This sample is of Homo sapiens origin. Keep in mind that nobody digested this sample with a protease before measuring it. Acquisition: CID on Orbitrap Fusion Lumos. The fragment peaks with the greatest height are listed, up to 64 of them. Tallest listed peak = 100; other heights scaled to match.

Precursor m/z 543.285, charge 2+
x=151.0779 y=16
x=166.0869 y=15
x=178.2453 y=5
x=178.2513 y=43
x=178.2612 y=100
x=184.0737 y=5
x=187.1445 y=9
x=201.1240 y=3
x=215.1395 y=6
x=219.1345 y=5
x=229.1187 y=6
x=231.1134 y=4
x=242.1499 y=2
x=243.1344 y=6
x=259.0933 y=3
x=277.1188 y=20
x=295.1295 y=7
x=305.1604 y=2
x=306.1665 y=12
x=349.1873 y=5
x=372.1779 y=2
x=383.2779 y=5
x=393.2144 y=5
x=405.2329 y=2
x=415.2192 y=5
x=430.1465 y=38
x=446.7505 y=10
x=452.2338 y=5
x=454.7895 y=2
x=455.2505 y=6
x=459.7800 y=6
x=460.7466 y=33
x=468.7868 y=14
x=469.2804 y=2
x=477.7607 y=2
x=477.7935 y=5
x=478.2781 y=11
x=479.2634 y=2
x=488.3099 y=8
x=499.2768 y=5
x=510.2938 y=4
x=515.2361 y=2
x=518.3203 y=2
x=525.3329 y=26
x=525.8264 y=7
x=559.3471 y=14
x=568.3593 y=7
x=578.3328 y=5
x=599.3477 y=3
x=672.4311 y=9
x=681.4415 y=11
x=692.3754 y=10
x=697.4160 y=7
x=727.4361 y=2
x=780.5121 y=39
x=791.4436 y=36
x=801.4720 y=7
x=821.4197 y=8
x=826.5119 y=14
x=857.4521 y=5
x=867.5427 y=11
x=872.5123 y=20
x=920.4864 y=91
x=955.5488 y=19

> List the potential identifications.
VEIHVNVEF
Conf.: confident

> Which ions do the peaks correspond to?
  166.09 y1
  295.13 y2
  857.45 y7
  229.12 b2
  479.26 b4
  578.33 b5
  692.38 b6
  791.44 b7
  920.49 b8
  460.75 b8^2
  277.12 y2-H2O
  452.23 b8-NH3^2
  201.12 a2
Probable second peptide in the scan: RLIGQIVSSI [z=2] - y2 219.13, y3 306.17, b3 383.28, y4 405.23, y5 518.32, b5 568.36, b6 681.44, b7 780.51, b8 867.54